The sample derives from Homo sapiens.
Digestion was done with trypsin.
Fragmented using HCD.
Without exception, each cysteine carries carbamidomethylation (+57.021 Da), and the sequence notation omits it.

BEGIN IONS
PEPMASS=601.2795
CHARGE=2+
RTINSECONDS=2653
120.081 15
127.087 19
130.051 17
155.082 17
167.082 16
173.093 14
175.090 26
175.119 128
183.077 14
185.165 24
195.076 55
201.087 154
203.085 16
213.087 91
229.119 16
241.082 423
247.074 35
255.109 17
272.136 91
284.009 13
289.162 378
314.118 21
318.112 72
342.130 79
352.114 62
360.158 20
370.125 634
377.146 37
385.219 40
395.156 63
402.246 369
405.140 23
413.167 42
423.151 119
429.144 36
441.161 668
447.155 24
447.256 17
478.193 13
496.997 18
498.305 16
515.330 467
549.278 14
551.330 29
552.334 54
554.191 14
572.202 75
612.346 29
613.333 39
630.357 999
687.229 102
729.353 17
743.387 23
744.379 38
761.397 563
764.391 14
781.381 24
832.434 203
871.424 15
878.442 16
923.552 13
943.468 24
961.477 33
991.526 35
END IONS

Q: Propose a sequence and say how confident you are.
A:
#1 (pyro)-QEEAMDLINR	0.99

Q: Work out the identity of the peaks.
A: 173.093 -> internal EA-28 | 175.090 -> internal AM-28 | 175.119 -> y1 | 183.077 -> internal EA-18 | 201.087 -> internal EA | 203.085 -> internal AM | 213.087 -> a2 | 229.119 -> internal DL | 241.082 -> b2 | 247.074 -> internal MD | 272.136 -> y2-17 | 289.162 -> y2 | 318.112 -> internal AMD | 342.130 -> a3 | 352.114 -> b3-18 | 360.158 -> internal MDL | 370.125 -> b3 | 385.219 -> y3-17 | 402.246 -> y3 | 413.167 -> a4 | 423.151 -> b4-18 | 441.161 -> b4 | 447.155 -> internal EAMD | 498.305 -> y4-17 | 515.330 -> y4 | 554.191 -> b5-18 | 572.202 -> b5 | 612.346 -> y5-18 | 613.333 -> y5-17 | 630.357 -> y5 | 687.229 -> b6 | 743.387 -> y6-18 | 761.397 -> y6 | 832.434 -> y7 | 943.468 -> y8-18 | 961.477 -> y8

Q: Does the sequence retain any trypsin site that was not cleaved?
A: There are none.

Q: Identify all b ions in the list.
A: b2, b3, b4, b5 and b6.

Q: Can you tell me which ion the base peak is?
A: Ion: y5. m/z: 630.357. Corresponds to the last 5 residues (DLINR), charge 1+.